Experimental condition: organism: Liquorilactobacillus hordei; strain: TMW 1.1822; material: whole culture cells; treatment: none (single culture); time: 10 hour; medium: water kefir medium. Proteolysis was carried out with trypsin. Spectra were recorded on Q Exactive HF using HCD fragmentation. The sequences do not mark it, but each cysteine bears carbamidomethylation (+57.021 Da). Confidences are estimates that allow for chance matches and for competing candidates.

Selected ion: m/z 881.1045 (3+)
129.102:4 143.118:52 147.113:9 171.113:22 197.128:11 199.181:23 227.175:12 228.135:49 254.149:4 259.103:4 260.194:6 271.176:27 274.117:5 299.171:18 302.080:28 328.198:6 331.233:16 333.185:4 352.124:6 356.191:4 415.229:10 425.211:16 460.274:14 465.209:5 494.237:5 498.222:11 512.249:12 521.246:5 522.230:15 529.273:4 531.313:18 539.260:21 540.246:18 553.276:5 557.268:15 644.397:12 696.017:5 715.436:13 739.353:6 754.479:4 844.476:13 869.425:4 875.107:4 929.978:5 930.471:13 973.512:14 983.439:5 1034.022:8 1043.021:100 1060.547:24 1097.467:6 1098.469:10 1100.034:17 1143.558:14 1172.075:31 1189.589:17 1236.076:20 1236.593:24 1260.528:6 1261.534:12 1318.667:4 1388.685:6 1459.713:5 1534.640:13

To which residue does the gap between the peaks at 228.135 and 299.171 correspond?
The spacing comes out at 71.036. That corresponds to alanine (A), residue mass 71.037.

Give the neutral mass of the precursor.
2640.292 Da, calculated as (m/z − 1.00728) × 3.

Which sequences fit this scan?
GLGAGSNPEVGDKAAQESEEALAEALK
Estimated confidence: 0.99

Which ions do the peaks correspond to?
129.102 y1-H2O
143.118 a2
147.113 y1
171.113 b2
228.135 b3
259.103 internal-GSN
260.194 y2
271.176 a4
299.171 b4
328.198 a5
331.233 y3
356.191 b5
425.211 b6-H2O
460.274 y4
498.222 internal-PEVGD
529.273 a7
531.313 y5
539.260 b7-H2O
540.246 b7-NH3
557.268 b7
644.397 y6
715.436 y7
844.476 y8
875.107 prec-H2O+++
929.978 y18++
973.512 y9
1034.022 y20-H2O++
1043.021 y20++
1060.547 y10
1100.034 y21++
1143.558 y22++
1172.075 y23++
1189.589 y11
1236.076 y25++
1236.593 b14-NH3
1388.685 y13
1459.713 y14

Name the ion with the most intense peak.
m/z 1043.021, ion y20++, the last 20 residues (PEVGDKAAQESEEALAEALK), charge 2+.